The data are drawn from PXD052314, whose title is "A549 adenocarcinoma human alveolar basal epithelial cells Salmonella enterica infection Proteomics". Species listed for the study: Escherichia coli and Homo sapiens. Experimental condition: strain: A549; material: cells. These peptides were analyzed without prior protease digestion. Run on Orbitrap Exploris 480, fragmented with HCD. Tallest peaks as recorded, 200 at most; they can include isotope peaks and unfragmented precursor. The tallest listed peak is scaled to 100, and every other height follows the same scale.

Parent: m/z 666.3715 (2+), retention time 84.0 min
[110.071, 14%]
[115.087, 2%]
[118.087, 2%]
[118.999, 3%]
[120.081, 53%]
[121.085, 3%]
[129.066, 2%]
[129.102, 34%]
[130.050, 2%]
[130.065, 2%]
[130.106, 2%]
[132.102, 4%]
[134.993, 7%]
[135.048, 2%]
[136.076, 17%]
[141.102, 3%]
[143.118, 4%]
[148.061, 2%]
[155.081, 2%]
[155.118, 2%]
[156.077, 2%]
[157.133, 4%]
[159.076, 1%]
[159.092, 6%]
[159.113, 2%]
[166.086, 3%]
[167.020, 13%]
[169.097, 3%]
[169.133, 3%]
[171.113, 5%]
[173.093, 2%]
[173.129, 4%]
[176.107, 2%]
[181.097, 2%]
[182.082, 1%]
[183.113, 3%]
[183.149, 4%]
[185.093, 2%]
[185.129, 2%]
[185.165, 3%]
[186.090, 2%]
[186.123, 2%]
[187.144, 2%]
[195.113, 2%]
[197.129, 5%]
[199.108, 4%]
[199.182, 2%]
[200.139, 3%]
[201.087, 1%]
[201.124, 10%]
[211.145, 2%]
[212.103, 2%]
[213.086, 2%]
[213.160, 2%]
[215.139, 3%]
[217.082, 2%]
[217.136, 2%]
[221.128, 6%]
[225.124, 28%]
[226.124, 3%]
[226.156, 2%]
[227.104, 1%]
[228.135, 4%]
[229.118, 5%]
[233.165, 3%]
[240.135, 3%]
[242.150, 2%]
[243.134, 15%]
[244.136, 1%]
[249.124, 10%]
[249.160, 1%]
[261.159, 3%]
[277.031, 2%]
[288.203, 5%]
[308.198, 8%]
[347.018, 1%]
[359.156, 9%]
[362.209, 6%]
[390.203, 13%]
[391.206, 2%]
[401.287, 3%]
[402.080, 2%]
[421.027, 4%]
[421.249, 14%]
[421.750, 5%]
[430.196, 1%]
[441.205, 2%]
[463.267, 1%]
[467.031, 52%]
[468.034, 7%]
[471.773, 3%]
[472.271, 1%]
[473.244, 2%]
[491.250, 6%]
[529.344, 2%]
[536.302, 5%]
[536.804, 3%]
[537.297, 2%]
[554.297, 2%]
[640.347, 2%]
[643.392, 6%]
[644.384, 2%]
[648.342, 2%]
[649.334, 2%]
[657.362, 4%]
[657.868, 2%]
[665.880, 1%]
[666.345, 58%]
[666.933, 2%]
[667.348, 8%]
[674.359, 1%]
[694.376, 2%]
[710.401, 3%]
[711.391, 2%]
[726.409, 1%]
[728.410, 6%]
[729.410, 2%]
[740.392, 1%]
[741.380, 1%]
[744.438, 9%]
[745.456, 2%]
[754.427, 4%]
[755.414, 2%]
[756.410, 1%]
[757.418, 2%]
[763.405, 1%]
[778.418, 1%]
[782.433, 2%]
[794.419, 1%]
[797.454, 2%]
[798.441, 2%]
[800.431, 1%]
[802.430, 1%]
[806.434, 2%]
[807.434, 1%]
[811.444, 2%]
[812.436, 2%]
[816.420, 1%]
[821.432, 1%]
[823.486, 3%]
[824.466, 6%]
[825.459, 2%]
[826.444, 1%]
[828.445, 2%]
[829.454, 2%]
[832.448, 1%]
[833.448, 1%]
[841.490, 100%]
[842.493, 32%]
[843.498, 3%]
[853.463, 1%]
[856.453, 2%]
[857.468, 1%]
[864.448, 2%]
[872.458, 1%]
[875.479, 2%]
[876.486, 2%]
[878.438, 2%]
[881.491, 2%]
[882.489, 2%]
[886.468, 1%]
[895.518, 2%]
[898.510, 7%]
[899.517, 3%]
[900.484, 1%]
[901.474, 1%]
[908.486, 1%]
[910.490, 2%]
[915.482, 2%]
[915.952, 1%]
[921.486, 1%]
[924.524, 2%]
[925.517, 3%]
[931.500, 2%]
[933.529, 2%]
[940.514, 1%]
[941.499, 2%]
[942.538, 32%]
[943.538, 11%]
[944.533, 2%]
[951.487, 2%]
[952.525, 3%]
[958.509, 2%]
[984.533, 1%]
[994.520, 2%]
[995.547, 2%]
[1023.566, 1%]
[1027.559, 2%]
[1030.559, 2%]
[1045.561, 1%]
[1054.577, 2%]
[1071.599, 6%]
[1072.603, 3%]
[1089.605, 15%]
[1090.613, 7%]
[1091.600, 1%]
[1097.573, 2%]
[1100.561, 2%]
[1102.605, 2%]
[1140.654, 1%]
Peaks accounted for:
841.49: y7
120.08: imm(F)
842.49: y7 isotope
942.54: y8
225.12: b2-H2O
1089.61: y9
243.13: b2
421.25: y7++
390.20: b3
943.54: y8 isotope
249.12: internal FT
744.44: y6
1090.61: y9 isotope
221.13: internal FT-CO
1071.60: y9-H2O
362.21: a3
643.39: y5
491.25: b4
824.47: y7-NH3
536.30: y9-H2O++
288.20: y2
171.11: internal TP-CO
421.75: y7++ isotope
132.10: y1
199.11: internal TP
657.36: parent-H2O++
233.17: internal IF-CO
1072.60: y9-H2O isotope
471.77: y8++
121.09: imm(F) isotope
843.50: y7 2nd isotope
925.52: y8-NH3
261.16: internal IF
823.49: y7-H2O
215.14: a2
401.29: y3
536.80: y9-H2O++ isotope
242.15: internal QI
391.21: b3 isotope
657.87: parent-H2O++ isotope
924.52: y8-H2O
181.10: internal TP-H2O
554.30: internal PTNQI
529.34: y4
944.53: y8 2nd isotope
130.05: b1
473.24: b4-H2O
244.14: b2 isotope
472.27: y8++ isotope
Ranking:
1. [Acetyl]-SIFTPTNQIRL - firm, 99%
Mods: acetylation on the N-terminus; Calculated monoisotopic mass: 1330.7245 Da; Precursor mass error: +3.0 ppm; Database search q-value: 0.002; Source protein: Ribosome maturation protein SBDS (SBDS, Q9Y3A5); Measured neutral mass: 1330.728 Da